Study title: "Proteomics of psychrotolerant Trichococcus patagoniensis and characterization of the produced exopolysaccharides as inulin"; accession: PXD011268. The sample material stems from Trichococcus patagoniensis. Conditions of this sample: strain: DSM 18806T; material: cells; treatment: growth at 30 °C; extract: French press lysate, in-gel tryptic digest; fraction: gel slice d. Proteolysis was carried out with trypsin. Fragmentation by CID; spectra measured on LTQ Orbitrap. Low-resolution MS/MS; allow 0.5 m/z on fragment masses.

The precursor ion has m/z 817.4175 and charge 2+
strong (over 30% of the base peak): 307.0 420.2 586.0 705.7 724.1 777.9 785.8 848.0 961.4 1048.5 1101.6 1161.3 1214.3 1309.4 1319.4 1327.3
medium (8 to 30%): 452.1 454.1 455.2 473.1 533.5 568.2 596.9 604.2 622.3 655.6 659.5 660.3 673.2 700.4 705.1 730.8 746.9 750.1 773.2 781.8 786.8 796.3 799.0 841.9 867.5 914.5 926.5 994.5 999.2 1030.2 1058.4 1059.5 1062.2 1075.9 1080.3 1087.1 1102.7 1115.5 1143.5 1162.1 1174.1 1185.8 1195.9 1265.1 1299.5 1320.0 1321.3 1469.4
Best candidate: ADQGTISIEDAILC(+57.02)K, confident
Explained intensity: 53%
Stretches of unproven order: G4-T5, E9-D10, A11-I12, C14-K15
Ion assignments: y2 (307.0), y3 (420.2), b5 (473.1), b6-18 (568.2), b6 (586.0), y5 (604.2), y12^2 (660.3), b7 (673.2), y13^2 (724.1), y14^2 (781.8), y7 (848.0), y8 (961.4), b10 (1030.2), y9 (1048.5), y10-18 (1143.5), y10 (1161.3), y10 isotope (1162.1), b12 (1214.3), b13-18 (1309.4), y12 (1319.4), b13 (1327.3), b14-18 (1469.4)